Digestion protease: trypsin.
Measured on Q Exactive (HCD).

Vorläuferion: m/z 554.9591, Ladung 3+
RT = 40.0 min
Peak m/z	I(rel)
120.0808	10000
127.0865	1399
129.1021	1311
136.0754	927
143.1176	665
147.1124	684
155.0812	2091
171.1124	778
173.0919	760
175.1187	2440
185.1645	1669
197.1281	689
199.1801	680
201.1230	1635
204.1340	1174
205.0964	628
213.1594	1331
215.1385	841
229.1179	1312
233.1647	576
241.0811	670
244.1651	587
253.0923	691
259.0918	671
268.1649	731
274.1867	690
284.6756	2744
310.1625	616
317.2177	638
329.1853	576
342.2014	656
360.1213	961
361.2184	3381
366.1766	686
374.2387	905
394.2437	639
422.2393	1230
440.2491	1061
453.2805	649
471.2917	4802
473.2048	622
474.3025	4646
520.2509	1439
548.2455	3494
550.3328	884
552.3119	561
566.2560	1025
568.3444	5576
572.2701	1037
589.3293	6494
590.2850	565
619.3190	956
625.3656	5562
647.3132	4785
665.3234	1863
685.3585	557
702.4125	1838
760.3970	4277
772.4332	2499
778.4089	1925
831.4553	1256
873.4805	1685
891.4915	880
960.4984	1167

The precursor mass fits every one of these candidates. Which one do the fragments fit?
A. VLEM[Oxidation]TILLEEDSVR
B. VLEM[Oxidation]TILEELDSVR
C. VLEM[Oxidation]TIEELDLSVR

C, peptide VLEM[Oxidation]TIEELDLSVR.

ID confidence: confident
Fragment annotation:
y5: 589.3293
y4: 474.3025
y3: 361.2184
y1: 175.1187
y6: 702.4125
a2: 185.1645
b2: 213.1594
y7: 831.4553
y8: 960.4984
b5-H2O: 572.2701
y2: 274.1867
b3: 342.2014
b5: 590.2850
b6-H2O: 685.3585
Likely also present: EALDHVLLFGPPGLGK (3+, m/z 554.98): y1 147.1124, y2 204.1340, y3 317.2177, y4 374.2387, y5 471.2917, b5 566.2560, y6 568.3444, y7 625.3656, b6 665.3234, y8 772.4332, b7 778.4089, b8 891.4915